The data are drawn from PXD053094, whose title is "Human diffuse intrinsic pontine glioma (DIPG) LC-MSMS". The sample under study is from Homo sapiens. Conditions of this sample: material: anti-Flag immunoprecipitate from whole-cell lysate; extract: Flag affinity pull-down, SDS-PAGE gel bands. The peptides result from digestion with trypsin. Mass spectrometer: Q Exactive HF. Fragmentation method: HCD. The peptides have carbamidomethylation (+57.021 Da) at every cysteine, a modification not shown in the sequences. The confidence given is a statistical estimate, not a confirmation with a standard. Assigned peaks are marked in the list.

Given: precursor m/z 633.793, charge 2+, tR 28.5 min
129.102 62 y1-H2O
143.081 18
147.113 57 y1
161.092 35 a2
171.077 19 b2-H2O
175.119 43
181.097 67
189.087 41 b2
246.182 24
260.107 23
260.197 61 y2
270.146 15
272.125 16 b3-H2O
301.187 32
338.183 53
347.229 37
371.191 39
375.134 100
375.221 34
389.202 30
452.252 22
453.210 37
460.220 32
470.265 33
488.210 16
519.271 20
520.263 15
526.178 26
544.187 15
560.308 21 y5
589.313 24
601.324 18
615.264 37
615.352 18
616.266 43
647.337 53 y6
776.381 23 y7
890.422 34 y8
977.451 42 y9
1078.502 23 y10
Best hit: TSTSNESGDQLK
Assignment confidence: 99%
Explained intensity: 36%
Cleavages seen: 8 of 11
Observed mass: 1265.571 Da